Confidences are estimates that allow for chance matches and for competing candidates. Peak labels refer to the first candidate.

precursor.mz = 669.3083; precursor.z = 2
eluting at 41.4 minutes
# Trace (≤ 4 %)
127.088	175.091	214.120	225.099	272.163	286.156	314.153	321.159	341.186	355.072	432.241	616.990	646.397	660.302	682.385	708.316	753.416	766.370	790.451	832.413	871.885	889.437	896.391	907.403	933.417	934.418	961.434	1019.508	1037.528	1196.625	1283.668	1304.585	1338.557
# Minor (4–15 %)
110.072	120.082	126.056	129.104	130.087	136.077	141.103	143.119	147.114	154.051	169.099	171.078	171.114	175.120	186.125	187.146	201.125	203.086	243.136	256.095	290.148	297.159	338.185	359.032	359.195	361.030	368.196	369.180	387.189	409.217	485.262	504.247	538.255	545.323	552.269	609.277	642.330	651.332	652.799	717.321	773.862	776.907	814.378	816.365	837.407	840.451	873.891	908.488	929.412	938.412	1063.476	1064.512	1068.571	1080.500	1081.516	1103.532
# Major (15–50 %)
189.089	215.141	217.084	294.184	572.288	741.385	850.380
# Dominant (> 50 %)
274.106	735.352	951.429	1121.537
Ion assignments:
mz,ion
175.120,y1
338.185,y2
572.288,y4
735.352,y5
850.380,y6
951.429,y7
1064.512,y8
1121.537,y9
217.084,b2
274.106,b3
387.189,b4
321.159,y2-NH3
933.417,y7-H2O
1103.532,y9-H2O
552.269,y9-H2O^2
256.095,b3-H2O
369.180,b4-H2O
189.089,a2
359.195,a4
660.302,parent-H2O^2
143.119,int GL-CO
171.114,int GL
187.146,int LT-CO
215.141,int LT
272.163,int GLT
120.082,imm. F
136.077,imm. Y
934.418,y7-H2O 13C
Peptide matches:
1. SEGLTDYSFYR (0.99)
Modifications: none
Elemental formula: C60H84N14O21
Calculated monoisotopic mass: 1336.5935 Da
Bond coverage: 8 of 10
Organism: Homo sapiens
Precursor neutral mass: 1336.602 Da
Residues whose order the peaks leave open: S1-E2, S8-F9

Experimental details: organism=Homo sapiens. The data were collected using HCD fragmentation.